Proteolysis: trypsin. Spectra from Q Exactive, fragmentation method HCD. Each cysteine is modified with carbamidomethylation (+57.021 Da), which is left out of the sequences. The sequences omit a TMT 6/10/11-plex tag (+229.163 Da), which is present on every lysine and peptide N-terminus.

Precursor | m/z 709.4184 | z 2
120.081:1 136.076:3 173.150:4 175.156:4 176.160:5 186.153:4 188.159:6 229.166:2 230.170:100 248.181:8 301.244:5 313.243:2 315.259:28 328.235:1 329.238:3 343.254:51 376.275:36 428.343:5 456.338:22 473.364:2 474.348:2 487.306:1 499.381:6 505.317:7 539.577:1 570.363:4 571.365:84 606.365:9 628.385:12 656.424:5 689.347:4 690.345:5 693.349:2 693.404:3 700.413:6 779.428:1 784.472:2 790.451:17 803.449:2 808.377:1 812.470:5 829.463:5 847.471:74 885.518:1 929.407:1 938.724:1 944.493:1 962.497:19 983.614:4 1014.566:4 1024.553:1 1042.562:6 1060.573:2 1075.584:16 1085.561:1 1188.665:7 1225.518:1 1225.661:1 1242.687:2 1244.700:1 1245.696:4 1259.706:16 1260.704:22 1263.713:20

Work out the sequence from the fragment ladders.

At charge 2+, a precursor m/z of 709.4184 gives a neutral mass of 1416.822 Da.

y fragments, read from the C-terminus, starting with one water and one proton (19.018):
y1 376.275: +357.257 = K(+229.16)
y2 505.317: +129.042 = E
y3 606.365: +101.048 = T
y4 693.404: +87.039 = S
y5 790.451: +97.047 = P
y6 847.471: +57.020 = G
y7 962.497: +115.026 = D
y8 1075.584: +113.087 = L/I
From the last y ion up to MH+: 342.25 = L/I with the terminal +229.16

b ions: N-terminus first, starting mass one proton (1.007):
b1 343.254: +342.247 = L/I with the terminal +229.16
b2 456.338: +113.084 = L/I
b3 571.365: +115.027 = D
b4 628.385: +57.020 = G
b6 812.470: +184.085 = a gap (could be P + S, in either order)
b8 1042.562: +230.092 = a gap (could be E + T, or M + V, in either order)
Between the last b ion and the whole peptide (MH+ - H2O): 357.26 = K(+229.16)

The assignment is LLDGPSTEK, and calculation gives its mass as 1416.823 Da. Caveat: nothing in these steps tells L from I.

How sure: 99%
Peak annotations:
230.170 → tag ion
571.365 → b3
847.471 → y6
343.254 → b1
376.275 → y1
315.259 → a1
456.338 → b2
962.497 → y7
790.451 → y5
1075.584 → y8
628.385 → b4
606.365 → y3
505.317 → y2
700.413 → prec-H2O 2+
1042.562 → b8
428.343 → a2
829.463 → y6-H2O
812.470 → b6
1014.566 → a8
693.404 → y4
784.472 → a6
944.493 → y7-H2O
487.306 → y2-H2O
1024.553 → b8-H2O